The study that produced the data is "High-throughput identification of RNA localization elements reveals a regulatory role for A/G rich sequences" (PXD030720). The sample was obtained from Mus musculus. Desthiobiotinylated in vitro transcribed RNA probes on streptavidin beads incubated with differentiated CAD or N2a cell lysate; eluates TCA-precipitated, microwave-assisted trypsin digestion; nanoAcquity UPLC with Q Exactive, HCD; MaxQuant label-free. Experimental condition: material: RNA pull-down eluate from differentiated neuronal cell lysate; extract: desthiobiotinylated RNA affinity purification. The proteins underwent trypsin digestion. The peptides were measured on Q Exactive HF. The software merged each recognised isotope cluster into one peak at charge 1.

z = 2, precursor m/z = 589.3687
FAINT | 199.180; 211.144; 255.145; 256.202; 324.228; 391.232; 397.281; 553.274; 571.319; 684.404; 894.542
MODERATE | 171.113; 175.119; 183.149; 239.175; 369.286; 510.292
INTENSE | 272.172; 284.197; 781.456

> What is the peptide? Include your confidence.
LGLIPILADPR
Confidence: firm

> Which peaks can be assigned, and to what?
171.113 = b2 | 175.119 = y1 | 183.149 = int IP-CO | 211.144 = int IP | 255.145 = y2-NH3 | 256.202 = a3 | 272.172 = y2 | 284.197 = b3 | 324.228 = int LIP | 369.286 = a4 | 391.232 = y7²⁺ | 397.281 = b4 | 510.292 = int PILAD | 571.319 = y5 | 684.404 = y6 | 781.456 = y7 | 894.542 = y8

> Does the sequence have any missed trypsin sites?
It has none.

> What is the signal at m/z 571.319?
The ion y5 gives the peak at m/z 571.319; it corresponds to the last 5 residues (LADPR), charge 1+.